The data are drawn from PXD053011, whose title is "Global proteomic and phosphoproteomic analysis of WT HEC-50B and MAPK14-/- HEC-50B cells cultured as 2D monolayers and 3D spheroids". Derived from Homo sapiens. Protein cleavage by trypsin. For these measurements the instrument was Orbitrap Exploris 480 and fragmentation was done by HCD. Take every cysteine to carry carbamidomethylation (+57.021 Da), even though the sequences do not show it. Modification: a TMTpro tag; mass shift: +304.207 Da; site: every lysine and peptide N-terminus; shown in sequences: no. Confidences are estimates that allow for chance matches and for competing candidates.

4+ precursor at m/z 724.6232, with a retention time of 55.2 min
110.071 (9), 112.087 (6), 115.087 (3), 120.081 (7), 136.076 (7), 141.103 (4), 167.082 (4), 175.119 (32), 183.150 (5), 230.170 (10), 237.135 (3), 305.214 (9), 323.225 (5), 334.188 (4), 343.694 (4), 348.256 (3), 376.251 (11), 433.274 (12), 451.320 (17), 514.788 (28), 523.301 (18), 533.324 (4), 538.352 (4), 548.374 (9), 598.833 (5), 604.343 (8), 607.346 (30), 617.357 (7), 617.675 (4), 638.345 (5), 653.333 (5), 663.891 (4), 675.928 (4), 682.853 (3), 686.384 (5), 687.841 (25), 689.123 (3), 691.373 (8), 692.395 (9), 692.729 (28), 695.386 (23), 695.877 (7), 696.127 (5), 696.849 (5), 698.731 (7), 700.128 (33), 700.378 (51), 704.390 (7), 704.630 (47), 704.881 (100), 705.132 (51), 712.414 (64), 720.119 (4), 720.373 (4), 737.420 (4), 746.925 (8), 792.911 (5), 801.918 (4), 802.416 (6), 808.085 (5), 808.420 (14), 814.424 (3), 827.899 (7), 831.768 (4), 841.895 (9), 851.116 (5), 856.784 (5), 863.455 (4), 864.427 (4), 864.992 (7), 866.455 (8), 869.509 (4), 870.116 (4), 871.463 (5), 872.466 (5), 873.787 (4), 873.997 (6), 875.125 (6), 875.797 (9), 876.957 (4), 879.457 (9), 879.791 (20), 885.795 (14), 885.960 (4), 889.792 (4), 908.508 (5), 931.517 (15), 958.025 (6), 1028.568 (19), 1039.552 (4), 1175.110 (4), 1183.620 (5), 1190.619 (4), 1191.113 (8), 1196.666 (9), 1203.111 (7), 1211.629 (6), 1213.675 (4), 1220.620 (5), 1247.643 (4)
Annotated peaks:
- y1, 175.119
- y5, 695.386
- y8(2+), 523.301
- y10, 1213.675
- y10(2+), 607.346
- y11(2+), 663.891
- y12(2+), 712.414
- b1, 376.251
- b2, 433.274
- b4, 617.357
- b5, 704.390
- b6, 864.427
- b10(2+), 653.333
- b13(2+), 841.895
- y7-NH3, 931.517
- y8-NH3, 1028.568
- y8-NH3(2+), 514.788
- y10-NH3, 1196.666
- y10-NH3(2+), 598.833
- y13-H3PO4(2+), 746.925
- y22-H3PO4(2+), 1211.629
- b5-H2O, 686.384
- b11-H3PO4(2+), 687.841
- b13-H3PO4(2+), 792.911
- b15-H3PO4(2+), 876.957
- a1, 348.256
- prec-H3PO4(4+), 700.128
- prec-H2O(4+), 720.119
- prec-NH3(4+), 720.373
- immonium R-NH3, 112.087
- immonium F, 120.081
- immonium Y, 136.076
- tag ion, 305.214
- prec-H3PO4(4+) iso1, 700.378
First choice: AGPSSCTSPRS[Phospho]PLPAPPRPFLYR (prob. 0.98)
Modified residues: phosphorylation on S11 | Formula: C120[13C]7H201N34[15N]2O37PS | Theoretical neutral mass: 2894.4587 Da | Precursor mass error: +1.7 ppm | Explained intensity: 45% | Bond coverage: 12 of 22 | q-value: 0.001 | Protein match: Isoform 2 of Synaptopodin (SYNPO, Q8N3V7-2) | Residues: 830-852 | Observed mass: 2894.464 Da | Specificity: one end was not made by the enzyme | Order not shown by the fragments: P3-S4, T7-R10, P14-A15, P16-R18, P19-Y22